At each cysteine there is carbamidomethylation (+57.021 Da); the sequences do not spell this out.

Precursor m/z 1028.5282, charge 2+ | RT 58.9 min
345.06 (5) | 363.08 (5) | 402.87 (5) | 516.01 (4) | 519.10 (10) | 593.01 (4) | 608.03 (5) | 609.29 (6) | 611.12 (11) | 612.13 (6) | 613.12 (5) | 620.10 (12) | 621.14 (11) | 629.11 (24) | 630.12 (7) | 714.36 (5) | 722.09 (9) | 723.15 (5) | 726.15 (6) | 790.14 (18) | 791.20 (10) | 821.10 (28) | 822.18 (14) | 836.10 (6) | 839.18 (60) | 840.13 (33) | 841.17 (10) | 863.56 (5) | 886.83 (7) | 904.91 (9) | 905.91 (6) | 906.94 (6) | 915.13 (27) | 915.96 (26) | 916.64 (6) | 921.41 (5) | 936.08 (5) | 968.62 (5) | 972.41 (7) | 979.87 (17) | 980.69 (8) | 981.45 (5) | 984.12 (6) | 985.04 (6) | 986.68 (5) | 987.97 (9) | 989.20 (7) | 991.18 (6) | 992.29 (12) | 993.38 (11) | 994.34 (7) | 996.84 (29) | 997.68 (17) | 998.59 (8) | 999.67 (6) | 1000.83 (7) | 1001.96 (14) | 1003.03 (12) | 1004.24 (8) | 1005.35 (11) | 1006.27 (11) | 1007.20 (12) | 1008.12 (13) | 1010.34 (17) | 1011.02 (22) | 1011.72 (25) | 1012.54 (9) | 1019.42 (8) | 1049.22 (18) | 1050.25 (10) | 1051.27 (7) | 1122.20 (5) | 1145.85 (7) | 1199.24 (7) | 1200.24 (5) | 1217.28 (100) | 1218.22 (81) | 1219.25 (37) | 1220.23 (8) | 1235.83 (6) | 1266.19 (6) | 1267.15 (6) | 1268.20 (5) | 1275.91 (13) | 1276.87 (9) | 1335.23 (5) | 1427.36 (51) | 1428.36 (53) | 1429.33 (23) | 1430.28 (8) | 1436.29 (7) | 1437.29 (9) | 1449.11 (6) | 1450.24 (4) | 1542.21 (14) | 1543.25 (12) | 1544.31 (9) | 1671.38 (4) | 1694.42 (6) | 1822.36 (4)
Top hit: LLGTEDPLPAGSDGLTGVESK
Match probability: 0.99
Not ruled out: n/a
Molecular formula: C88H146N22O34
Theoretical neutral mass: 2055.0372 Da
Mass error: +2.3 ppm
Observed mass: 2055.042 Da
Fragment annotation:
* 363.08 = y3
* 519.10 = y5
* 620.10 = y6
* 790.14 = y8
* 992.29 = y10
* 1049.22 = y11
* 1217.28 = y13
* 609.29 = y13++
* 1427.36 = y15
* 714.36 = y15++
* 836.10 = y17++
* 886.83 = y18++
* 915.13 = y19++
* 629.11 = b6
* 726.15 = b7
* 839.18 = b8
* 1007.20 = b10
* 516.01 = y11-H2O++
* 1199.24 = y13-H2O
* 611.12 = b6-H2O
* 821.10 = b8-H2O
* 1019.42 = precursor-H2O++
* 630.12 = b6 13C
* 791.20 = y8 13C
* 822.18 = b8-H2O 13C
* 840.13 = b8 13C
* 1050.25 = y11 13C
* 1218.22 = y13 13C
* 1428.36 = y15 13C

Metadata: Cleavage enzyme: trypsin. Fragmentation = CID. Fragment m/z values are accurate only to about 0.5.